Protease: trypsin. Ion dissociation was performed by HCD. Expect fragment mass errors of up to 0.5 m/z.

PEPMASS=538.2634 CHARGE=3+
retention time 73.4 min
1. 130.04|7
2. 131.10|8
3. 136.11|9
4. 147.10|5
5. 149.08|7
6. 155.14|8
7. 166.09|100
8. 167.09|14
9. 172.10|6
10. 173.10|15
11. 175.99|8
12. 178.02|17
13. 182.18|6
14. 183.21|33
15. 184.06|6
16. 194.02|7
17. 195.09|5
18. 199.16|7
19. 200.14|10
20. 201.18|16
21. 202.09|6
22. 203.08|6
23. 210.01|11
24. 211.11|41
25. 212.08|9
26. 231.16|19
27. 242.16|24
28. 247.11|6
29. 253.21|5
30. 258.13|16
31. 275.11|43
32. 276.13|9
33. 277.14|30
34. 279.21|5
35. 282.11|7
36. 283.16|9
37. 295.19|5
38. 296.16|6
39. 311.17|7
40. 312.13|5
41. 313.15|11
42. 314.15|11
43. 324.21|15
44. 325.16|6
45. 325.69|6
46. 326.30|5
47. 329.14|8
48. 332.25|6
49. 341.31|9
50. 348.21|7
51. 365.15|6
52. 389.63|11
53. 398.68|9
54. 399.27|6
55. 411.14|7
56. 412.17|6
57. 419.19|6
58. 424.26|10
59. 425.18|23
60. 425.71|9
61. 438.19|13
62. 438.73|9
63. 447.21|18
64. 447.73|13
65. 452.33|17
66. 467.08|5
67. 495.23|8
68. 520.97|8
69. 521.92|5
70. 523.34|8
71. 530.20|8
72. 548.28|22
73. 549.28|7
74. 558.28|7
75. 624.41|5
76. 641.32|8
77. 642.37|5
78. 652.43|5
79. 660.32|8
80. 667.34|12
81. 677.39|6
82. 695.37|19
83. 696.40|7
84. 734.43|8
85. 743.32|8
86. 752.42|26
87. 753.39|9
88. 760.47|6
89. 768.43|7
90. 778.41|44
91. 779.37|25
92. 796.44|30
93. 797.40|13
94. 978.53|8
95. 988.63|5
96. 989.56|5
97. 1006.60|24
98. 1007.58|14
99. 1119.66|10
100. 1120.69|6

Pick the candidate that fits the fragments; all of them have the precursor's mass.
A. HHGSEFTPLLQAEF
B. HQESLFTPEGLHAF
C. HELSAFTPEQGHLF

A. b and y ions with a match: 16 for A, 1 for B and 4 for C.

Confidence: firm, 99%
Peak annotations: y1 = 166.09; a2 = 247.11; b2 = 275.11; y2-H2O = 277.14; y2 = 295.19; b3-H2O = 314.15; b3 = 332.25; b7 2+ = 398.68; b4 = 419.19; b8 2+ = 447.21; b5-H2O = 530.20; b5 = 548.28; b5 M+1 = 549.28; b11 2+ = 624.41; a6 = 667.34; b6-H2O = 677.39; b6 = 695.37; b6 M+1 = 696.40; b7-H2O = 778.41; b7-H2O M+1 = 779.37; b7 = 796.44; b7 M+1 = 797.40; b9 = 1006.60; b9 M+1 = 1007.58; b10 = 1119.66; b10 M+1 = 1120.69